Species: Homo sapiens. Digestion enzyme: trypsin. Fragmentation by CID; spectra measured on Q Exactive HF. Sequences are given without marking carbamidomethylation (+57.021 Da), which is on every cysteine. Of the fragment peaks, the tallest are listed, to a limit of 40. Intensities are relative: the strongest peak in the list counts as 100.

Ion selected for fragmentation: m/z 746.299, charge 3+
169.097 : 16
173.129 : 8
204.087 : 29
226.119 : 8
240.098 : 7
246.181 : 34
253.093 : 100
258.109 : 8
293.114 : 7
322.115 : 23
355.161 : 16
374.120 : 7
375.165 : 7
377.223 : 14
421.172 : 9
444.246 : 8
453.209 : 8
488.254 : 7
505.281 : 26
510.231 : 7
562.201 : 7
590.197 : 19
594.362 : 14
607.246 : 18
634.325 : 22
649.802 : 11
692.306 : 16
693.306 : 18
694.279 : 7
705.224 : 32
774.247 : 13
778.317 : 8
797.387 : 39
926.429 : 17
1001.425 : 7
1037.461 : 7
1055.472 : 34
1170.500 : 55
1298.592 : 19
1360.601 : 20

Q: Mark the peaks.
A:
246.181	y2
377.223	y3
505.281	y4
634.325	y5
797.387	y6
926.429	y7
1055.472	y8
1170.500	y9
1298.592	y10
649.802	y10^2
253.093	b2
590.197	b5
705.224	b6
488.254	y4-NH3
1037.461	y8-H2O
1001.425	y17-H3PO4^2
322.115	b3-H3PO4
607.246	b6-H3PO4
694.279	b7-H3PO4
774.247	b7-H2O
562.201	a5
240.098	int. EQ-H2O
258.109	int. EQ
293.114	int. EY
374.120	int. DEE
421.172	int. YEQ

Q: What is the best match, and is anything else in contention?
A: HDS(ph)GLDSM(ox)KDEEYEQMVK
Match confidence: secure
Alternatives: none

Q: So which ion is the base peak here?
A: m/z 253.093 = b2; the first 2 residues (HD), charge 1+.

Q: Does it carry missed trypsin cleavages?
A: Missed after K9; count 1.